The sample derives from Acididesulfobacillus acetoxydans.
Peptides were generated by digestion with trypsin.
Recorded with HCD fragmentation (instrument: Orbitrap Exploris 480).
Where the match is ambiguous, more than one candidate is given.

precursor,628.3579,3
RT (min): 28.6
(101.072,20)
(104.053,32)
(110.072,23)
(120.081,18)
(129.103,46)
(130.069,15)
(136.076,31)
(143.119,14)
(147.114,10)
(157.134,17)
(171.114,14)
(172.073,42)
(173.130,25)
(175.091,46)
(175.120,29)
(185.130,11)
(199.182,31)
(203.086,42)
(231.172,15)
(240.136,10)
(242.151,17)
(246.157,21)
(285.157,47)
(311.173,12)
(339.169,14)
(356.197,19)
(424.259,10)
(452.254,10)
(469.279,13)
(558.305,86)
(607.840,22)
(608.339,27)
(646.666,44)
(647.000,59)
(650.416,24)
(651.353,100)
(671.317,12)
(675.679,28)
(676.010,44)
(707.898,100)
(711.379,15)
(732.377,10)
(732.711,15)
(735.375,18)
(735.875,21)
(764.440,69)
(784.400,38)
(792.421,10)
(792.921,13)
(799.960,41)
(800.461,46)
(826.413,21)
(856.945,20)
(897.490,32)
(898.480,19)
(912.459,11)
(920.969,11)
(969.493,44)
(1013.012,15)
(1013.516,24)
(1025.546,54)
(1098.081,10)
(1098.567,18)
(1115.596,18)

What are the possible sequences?
GNLALISVPGVYAPREAR 99%

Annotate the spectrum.
175.120 = y1+ +R | 246.157 = y2+ +A | 1115.596 = y10+ | 558.305 = y10++ | 607.840 = y11++ +V | 651.353 = y12++ +S | 707.898 = y13++ +I | 764.440 = y14++ +L | 799.960 = y15++ +A | 172.073 = b2+ +GN | 285.157 = b3+ +L | 356.197 = b4+ +A | 469.279 = b5+ +L | 1098.567 = y10-NH3+ | 339.169 = b4-NH3+ | 452.254 = b5-NH3+ | 136.076 = immonium Y | 608.339 = y11++ M+1 | 800.461 = y15++ M+1

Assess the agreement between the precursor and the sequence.
Expected m/z 628.3548; deviation +5.0 ppm.

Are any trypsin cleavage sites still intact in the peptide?
Uncut after R15; total 1.

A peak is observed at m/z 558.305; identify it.
m/z 558.305 corresponds to y10++, i.e. the last 10 residues (PGVYAPREAR), charge 2+.